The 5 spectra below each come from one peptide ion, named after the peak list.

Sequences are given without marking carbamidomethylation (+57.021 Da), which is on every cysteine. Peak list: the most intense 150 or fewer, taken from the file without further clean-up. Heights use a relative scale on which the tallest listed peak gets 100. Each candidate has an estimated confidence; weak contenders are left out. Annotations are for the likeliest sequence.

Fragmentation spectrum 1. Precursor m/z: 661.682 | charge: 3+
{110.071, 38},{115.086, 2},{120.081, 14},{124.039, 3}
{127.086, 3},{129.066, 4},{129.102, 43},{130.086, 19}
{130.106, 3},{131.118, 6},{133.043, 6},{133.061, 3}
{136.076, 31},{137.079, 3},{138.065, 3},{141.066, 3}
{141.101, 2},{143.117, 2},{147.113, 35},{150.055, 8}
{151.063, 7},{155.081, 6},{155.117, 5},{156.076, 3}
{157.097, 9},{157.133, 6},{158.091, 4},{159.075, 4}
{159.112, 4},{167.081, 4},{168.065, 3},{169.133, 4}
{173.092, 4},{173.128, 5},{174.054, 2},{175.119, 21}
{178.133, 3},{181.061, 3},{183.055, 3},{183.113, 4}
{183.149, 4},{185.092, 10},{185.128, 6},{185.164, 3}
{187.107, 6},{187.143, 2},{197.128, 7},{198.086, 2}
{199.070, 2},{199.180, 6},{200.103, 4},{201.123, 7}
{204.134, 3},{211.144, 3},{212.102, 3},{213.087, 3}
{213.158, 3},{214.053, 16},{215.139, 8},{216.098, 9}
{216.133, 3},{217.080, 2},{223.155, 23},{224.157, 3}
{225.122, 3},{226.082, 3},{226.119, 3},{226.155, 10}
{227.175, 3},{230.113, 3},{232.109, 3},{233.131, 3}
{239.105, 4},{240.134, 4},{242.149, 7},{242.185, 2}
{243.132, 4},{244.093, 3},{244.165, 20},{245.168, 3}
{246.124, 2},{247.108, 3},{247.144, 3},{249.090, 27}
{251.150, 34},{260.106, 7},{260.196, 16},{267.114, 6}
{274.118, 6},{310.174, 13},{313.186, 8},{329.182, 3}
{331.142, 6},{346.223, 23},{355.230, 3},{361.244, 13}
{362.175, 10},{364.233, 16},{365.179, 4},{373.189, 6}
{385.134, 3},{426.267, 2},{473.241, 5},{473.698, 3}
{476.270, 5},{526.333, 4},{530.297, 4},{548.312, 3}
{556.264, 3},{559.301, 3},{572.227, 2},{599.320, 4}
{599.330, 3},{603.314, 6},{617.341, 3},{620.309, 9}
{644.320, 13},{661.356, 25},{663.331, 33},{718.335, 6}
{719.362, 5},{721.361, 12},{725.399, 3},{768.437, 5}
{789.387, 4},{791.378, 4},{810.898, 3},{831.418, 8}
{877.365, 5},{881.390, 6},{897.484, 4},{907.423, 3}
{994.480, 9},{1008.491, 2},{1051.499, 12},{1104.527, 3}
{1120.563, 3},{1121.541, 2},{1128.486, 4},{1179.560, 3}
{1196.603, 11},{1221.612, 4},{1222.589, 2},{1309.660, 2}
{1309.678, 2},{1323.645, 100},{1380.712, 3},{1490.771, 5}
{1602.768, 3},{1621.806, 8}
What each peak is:
| m/z | ion |
|---|---|
| 129.102 | y1-H2O |
| 147.113 | y1 |
| 249.090 | b2 |
| 244.165 | y2 |
| 130.086 | y1-NH3 |
| 1196.603 | y11 |
| 226.155 | y2-H2O |
| 362.175 | b3 |
| 185.092 | b2-CH4SO |
| 603.314 | b5 |
| 1490.771 | y14-H2O |
| 768.437 | y7 |
| 526.333 | y5 |
| 897.484 | y8 |
| 1380.712 | y13 |
| 1179.560 | y11-NH3 |
| 130.106 | y1-H2O iso1 |
| 355.230 | y3-NH3 |
| 245.168 | y2 iso1 |
| 1309.678 | y12 |
Top hit: TM[Oxidation]ILQALGNQENQGPKPK (prob. 99%)
Formula: C84H143N25O28S
Theoretical neutral mass: 1982.0255 Da
Share of listed intensity explained: 20%
Cleavages seen: 10 of 17
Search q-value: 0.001

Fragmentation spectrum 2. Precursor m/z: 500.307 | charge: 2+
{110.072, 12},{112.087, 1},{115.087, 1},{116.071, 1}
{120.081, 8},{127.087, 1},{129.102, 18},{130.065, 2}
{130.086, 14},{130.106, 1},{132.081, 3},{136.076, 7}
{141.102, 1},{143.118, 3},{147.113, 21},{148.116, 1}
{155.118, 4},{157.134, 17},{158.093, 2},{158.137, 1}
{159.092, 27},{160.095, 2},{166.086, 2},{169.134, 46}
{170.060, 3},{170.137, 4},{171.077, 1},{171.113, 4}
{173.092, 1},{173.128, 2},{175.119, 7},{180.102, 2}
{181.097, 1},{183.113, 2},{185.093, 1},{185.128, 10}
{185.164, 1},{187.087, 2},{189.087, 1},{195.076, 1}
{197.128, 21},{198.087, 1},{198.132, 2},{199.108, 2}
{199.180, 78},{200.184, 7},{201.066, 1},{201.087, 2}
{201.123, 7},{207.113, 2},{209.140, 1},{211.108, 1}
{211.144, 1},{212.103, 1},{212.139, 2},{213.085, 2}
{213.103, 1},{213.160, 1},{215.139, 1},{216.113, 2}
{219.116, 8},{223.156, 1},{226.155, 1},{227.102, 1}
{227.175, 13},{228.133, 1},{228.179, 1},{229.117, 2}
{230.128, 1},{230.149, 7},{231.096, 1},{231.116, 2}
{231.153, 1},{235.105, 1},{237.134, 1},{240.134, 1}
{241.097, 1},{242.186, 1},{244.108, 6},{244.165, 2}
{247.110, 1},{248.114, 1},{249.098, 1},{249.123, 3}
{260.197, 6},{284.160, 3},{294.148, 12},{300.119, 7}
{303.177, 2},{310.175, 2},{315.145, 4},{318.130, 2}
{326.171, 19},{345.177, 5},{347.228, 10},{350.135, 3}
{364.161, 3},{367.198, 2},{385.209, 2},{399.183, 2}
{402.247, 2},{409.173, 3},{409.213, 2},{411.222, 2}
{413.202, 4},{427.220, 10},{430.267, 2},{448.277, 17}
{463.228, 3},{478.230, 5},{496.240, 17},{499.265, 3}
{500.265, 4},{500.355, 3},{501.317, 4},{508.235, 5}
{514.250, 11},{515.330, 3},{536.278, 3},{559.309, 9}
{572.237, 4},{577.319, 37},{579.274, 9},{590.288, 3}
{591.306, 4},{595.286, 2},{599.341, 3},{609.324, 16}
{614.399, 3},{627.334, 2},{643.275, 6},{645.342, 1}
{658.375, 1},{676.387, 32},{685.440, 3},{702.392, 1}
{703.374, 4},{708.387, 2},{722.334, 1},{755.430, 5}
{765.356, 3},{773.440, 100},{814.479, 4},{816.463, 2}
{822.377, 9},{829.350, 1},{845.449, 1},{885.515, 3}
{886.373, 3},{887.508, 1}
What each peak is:
| m/z | ion |
|---|---|
| 773.440 | y7 |
| 199.180 | a2 |
| 169.134 | int. PV-CO |
| 577.319 | y5 |
| 676.387 | y6 |
| 147.113 | y1 |
| 197.128 | int. PV |
| 326.171 | int. PVE |
| 129.102 | y1-H2O |
| 448.277 | y4 |
| 130.086 | y1-NH3 |
| 227.175 | b2 |
| 514.250 | int. PVETS |
| 427.220 | int. PVET |
| 347.228 | y3 |
| 559.309 | y5-H2O |
| 300.119 | int. ETS-H2O |
| 200.184 | a2 iso1 |
| 201.123 | int. SI |
| 260.197 | y2 |
| 755.430 | y7-H2O |
| 170.137 | int. PV-CO iso1 |
| 318.130 | int. ETS |
| 229.117 | int. VE |
| 430.267 | y4-H2O |
| 198.132 | int. PV iso1 |
| 173.128 | int. SI-CO |
| 183.113 | int. SI-H2O |
| 627.334 | int. PVETSI |
| 213.085 | int. ET-H2O |
| 228.179 | b2 iso1 |
| 148.116 | y1 iso1 |
| 231.096 | int. ET |
| 189.087 | int. TS |
| 242.186 | y2-H2O |
| 130.106 | y1-H2O iso1 |
| 211.144 | int. IP |
| 658.375 | y6-H2O |
| 171.077 | int. TS-H2O |
| 211.108 | int. VE-H2O |
Top hit: IIPVETSIK (prob. 99%)
Formula: C46H82N10O14
Theoretical neutral mass: 998.6012 Da
Share of listed intensity explained: 58%
Cleavages seen: 7 of 8
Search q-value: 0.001
Protein match: Small ribosomal subunit protein mS40 (LOC118273488, A0A2H1WS12)

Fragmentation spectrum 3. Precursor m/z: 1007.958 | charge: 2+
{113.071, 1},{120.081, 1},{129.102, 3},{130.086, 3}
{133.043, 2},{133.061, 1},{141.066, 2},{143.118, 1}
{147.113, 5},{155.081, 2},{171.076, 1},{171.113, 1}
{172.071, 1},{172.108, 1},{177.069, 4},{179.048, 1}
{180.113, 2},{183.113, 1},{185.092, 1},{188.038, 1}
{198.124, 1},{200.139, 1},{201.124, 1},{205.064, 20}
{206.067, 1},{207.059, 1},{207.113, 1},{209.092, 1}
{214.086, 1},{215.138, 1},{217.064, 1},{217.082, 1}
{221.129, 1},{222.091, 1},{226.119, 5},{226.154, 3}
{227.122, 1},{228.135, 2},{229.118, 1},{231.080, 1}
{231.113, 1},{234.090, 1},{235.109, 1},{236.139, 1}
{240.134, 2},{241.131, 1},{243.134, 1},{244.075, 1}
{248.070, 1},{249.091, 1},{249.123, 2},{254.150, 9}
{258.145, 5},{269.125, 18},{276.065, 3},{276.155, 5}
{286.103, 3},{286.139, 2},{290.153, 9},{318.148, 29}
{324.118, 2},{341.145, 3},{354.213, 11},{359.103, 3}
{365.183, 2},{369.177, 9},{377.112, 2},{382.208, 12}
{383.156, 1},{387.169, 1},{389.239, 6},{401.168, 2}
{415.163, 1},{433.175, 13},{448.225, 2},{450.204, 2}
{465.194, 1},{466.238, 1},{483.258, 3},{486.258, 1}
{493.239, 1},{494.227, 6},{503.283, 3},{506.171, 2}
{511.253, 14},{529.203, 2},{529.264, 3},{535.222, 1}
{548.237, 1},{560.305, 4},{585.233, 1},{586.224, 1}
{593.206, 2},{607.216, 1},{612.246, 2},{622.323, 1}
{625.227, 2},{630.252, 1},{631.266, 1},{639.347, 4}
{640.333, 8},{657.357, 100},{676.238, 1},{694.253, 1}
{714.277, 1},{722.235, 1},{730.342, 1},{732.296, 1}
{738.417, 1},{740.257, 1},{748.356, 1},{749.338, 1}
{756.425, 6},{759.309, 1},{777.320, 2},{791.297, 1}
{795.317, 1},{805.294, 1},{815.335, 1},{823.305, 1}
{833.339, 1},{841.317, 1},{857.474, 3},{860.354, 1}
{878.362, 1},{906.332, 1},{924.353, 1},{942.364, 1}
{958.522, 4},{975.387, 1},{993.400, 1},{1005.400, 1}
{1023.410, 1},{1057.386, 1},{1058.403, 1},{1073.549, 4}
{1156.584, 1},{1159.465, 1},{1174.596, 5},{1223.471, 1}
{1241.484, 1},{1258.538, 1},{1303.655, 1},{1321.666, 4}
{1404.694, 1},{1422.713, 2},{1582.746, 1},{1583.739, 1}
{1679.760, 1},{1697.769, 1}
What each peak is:
| m/z | ion |
|---|---|
| 657.357 | y6 |
| 318.148 | b3 |
| 205.064 | b2 |
| 269.125 | int. PGN |
| 511.253 | int. PGNLE |
| 433.175 | b4 |
| 382.208 | int. PGNL |
| 254.150 | b3-CH4SO |
| 369.177 | b4-CH4SO |
| 290.153 | a3 |
| 640.333 | y6-NH3 |
| 756.425 | y7 |
| 389.239 | y3 |
| 1174.596 | y11 |
| 276.155 | y2 |
| 258.145 | y2-H2O |
| 147.113 | y1 |
| 560.305 | y5 |
| 639.347 | y6-H2O |
| 958.522 | y9 |
| 177.069 | a2 |
| 1321.666 | y12 |
| 1073.549 | y10 |
| 503.283 | y4 |
| 276.065 | int. DC |
| 129.102 | y1-H2O |
| 359.103 | int. DCT-H2O |
| 857.474 | y8 |
| 130.086 | y1-NH3 |
| 141.066 | b2-CH4SO |
| 1422.713 | y13 |
| 286.139 | int. GID |
| 377.112 | int. DCT |
| 133.043 | imm(C(cam)) |
| 249.123 | int. TF |
| 593.206 | b5 |
| 155.081 | int. PG |
| 777.320 | b7-CH4SO |
| 228.135 | int. NL |
| 206.067 | b2 iso1 |
| 1697.769 | y15 |
| 841.317 | b7 |
| 924.353 | b8-H2O |
| 415.163 | b4-H2O |
| 120.081 | imm(F) |
| 229.118 | int. ID |
| 694.253 | b6 |
| 486.258 | y4-NH3 |
| 143.118 | int. GI-CO |
| 823.305 | b7-H2O |
| 243.134 | int. LE |
| 630.252 | b6-CH4SO |
| 676.238 | b6-H2O |
| 993.400 | b9-CH4SO |
| 221.129 | int. TF-CO |
| 171.113 | int. GI |
| 172.071 | int. GN |
| 217.082 | int. TD |
| 200.139 | int. NL-CO |
| 1156.584 | y11-H2O |
| 1241.484 | b11-H2O |
| 1583.739 | y14 iso1 |
| 1303.655 | y12-H2O |
| 942.364 | b8 |
| 231.113 | int. TF-H2O |
| 183.113 | int. TV-H2O |
| 1582.746 | y14 |
| 248.070 | int. DC-CO |
| 201.124 | int. TV |
| 738.417 | y7-H2O |
| 1679.760 | y15-H2O |
| 215.138 | int. LE-CO |
| 1404.694 | y13-H2O |
Top hit: M[Oxidation]GIDCTFTDTTVPGNLEK (prob. 99%)
Formula: C84H135N21O32S2
Theoretical neutral mass: 2013.9023 Da
Share of listed intensity explained: 78%
Cleavages seen: 16 of 17
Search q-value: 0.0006
Protein match: cystathionine gamma-lyase (LOC118272150, A0A2H1VG61)

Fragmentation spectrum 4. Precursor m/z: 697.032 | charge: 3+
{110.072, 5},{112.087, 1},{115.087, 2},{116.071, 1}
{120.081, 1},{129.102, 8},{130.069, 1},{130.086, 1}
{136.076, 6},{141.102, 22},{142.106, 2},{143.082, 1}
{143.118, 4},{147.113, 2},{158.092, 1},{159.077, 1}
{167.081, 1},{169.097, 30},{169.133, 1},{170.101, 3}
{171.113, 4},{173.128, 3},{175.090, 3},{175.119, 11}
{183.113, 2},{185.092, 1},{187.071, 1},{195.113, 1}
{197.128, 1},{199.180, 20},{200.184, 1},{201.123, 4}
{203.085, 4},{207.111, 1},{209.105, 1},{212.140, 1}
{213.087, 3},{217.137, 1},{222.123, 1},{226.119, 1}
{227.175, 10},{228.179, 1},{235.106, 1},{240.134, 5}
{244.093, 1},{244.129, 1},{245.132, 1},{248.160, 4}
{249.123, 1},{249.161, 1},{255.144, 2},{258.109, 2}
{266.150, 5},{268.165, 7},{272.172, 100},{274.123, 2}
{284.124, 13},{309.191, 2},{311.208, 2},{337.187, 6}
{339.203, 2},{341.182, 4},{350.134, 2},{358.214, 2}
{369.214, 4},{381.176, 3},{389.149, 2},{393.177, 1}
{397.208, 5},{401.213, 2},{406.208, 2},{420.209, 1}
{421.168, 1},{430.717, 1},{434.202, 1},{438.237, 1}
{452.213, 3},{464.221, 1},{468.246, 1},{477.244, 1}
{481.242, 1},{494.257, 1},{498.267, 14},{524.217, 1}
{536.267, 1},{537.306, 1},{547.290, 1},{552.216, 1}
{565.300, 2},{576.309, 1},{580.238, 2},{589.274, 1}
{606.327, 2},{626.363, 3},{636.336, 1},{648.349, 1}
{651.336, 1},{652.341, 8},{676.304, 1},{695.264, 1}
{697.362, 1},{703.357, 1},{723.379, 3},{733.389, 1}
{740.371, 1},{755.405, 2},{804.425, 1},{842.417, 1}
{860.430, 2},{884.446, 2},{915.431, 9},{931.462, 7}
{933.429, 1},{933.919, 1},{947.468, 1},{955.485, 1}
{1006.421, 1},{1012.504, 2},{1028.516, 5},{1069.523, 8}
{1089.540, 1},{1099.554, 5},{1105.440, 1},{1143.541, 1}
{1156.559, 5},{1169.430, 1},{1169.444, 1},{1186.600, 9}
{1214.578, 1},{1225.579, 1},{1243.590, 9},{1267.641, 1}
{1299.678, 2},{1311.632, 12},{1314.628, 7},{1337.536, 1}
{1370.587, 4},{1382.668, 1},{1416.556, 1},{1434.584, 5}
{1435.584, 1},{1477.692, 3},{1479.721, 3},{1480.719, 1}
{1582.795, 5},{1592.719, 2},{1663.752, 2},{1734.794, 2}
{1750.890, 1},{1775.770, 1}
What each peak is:
| m/z | ion |
|---|---|
| 272.172 | y2 |
| 284.124 | int. PAD |
| 175.119 | y1 |
| 1186.600 | y12 |
| 652.341 | y6 |
| 268.165 | b3 |
| 337.187 | int. APAP |
| 1582.795 | y16 |
| 266.150 | int. PAP |
| 240.134 | int. APA |
| 397.208 | int. PADL |
| 110.072 | imm(H) |
| 143.118 | a2 |
| 171.113 | b2 |
| 381.176 | int. PAPD |
| 452.213 | int. PAPAD |
| 723.379 | y7 |
| 860.430 | y8 |
| 255.144 | y2-NH3 |
| 339.203 | b4 |
| 311.208 | a4 |
| 565.300 | int. PAPADL |
| 1299.678 | y13 |
| 1750.890 | y18 |
| 947.468 | y9 |
| 536.267 | y11-H2O^2 |
| 158.092 | y1-NH3 |
| 494.257 | int. PADLP |
| 1089.540 | y11 |
| 112.087 | imm(R-NH3) |
Top hit: VAPAPAPADLPAASHAPAPDPR (prob. 99%)
Formula: C93H145N27O28
Theoretical neutral mass: 2088.0752 Da
Share of listed intensity explained: 39%
Cleavages seen: 13 of 21
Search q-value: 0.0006
Protein match: E3 ubiquitin-protein ligase (LOC118262701, A0A9R0DUG3)

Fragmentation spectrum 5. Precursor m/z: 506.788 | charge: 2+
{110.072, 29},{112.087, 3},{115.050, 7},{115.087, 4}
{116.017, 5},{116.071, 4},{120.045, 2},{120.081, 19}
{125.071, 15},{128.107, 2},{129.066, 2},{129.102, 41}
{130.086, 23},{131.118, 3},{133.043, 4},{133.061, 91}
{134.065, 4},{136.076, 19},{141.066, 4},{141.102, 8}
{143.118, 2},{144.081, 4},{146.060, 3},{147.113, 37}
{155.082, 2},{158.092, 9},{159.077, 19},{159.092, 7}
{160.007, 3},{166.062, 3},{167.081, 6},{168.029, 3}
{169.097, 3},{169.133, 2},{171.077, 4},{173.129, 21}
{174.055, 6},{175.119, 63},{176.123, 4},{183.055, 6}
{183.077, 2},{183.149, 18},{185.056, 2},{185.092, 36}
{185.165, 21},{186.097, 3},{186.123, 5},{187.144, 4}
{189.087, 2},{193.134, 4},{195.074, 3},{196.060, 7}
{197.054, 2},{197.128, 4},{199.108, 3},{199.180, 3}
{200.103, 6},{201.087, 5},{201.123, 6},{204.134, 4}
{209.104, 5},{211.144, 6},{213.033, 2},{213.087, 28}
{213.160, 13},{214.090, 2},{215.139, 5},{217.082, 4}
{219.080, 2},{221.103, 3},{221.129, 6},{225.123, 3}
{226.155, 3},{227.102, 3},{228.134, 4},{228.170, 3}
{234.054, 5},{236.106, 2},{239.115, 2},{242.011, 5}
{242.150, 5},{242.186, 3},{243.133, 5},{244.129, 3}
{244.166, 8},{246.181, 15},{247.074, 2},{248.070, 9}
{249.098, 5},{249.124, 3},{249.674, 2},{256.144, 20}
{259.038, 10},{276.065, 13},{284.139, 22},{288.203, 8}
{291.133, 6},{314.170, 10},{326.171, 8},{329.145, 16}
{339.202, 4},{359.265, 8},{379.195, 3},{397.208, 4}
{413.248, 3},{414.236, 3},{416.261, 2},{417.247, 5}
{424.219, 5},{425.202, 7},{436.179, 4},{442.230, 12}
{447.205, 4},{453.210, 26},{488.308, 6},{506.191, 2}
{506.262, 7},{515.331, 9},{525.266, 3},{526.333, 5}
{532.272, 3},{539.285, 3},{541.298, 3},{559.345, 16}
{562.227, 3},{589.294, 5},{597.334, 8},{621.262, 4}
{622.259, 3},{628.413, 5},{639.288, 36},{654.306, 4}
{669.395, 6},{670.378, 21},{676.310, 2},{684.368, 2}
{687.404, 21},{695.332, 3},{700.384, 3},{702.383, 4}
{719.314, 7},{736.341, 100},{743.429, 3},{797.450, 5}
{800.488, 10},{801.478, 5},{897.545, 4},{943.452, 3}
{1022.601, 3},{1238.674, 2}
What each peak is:
| m/z | ion |
|---|---|
| 129.102 | y1-H2O |
| 147.113 | y1 |
| 185.092 | a2 |
| 213.087 | b2 |
| 130.086 | y1-NH3 |
| 670.378 | y6-NH3 |
| 687.404 | y6 |
| 559.345 | y5 |
| 329.145 | int. QAE |
| 246.181 | y2 |
| 442.230 | int. IQAE |
| 800.488 | y7 |
| 314.170 | int. AEI |
| 326.171 | b3 |
| 359.265 | y3 |
| 488.308 | y4 |
| 669.395 | y6-H2O |
| 339.202 | int. PIQ |
| 897.545 | y8 |
| 654.306 | b6 |
| 539.285 | int. PIQAE |
| 228.170 | y2-H2O |
| 525.266 | b5 |
| 195.074 | b2-H2O |
| 186.097 | a2 iso1 |
| 214.090 | b2 iso1 |
Top hit: DPIQAEIVK (prob. 99%)
Formula: C45H77N11O15
Theoretical neutral mass: 1011.5601 Da
Share of listed intensity explained: 26%
Cleavages seen: 8 of 8
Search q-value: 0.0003

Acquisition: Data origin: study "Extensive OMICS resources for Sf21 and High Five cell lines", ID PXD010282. The study's record names Spodoptera frugiperda and Trichoplusia ni. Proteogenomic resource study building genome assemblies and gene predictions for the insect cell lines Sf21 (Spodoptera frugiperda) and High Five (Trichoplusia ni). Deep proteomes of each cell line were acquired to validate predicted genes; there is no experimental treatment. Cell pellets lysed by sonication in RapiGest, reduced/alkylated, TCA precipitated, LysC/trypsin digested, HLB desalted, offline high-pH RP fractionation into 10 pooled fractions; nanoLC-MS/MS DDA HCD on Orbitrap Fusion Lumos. The digesting enzyme was trypsin. Where isotope peaks gave a fragment's charge, it was converted to its singly charged m/z.